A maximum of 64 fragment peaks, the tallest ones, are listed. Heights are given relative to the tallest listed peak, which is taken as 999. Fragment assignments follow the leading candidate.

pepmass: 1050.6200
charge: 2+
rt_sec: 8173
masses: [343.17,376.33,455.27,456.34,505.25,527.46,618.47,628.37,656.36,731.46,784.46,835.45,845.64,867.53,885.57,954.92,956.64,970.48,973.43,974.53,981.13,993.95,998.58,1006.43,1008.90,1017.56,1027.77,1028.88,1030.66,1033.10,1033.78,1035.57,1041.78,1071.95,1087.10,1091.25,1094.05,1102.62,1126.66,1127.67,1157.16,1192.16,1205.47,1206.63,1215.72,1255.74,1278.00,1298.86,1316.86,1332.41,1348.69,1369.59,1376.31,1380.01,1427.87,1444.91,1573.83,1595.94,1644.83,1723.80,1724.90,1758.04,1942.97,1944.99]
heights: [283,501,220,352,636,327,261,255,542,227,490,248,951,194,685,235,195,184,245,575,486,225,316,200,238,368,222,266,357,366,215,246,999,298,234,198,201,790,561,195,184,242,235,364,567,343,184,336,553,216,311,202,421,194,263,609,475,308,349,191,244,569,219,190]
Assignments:
b1 343.17
y1 376.33
b2 456.34
y2 505.25
b3 527.46
y3 618.47
a4 628.37
b4 656.36
y4 731.46
b5 784.46
y5 845.64
b6-H2O 867.53
b6 885.57
y6-H2O 956.64
y6 974.53
b7 998.58
p-H2O++ 1041.78
y7 1102.62
b8 1126.66
b8 13C 1127.67
y8 1215.72
b9 1255.74
y9 1316.86
y10-NH3 1427.87
y10 1444.91
y11 1573.83
b12 1595.94
y12 1644.83
b13 1724.90
y13 1758.04
Best match: [TMT6plex]-LIAEQTLQENLIEK[TMT6plex] (0.99)
Mods: a TMT 6/10/11-plex tag on the N-terminus and a TMT 6/10/11-plex tag on K14
Error: +0.5 ppm
Matched intensity: 61%
Backbone bonds with an ion: 13 of 13
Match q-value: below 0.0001
Organism: Homo sapiens
Neutral mass: 2099.225 Da
Order not shown by the fragments: none

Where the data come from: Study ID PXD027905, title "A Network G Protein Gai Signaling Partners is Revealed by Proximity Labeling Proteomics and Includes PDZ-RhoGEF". The specimen is from Homo sapiens. The proteins underwent trypsin digestion. Fragmentation by CID; spectra measured on Orbitrap Fusion. Fragment masses are of low resolution, good to about 0.5 m/z.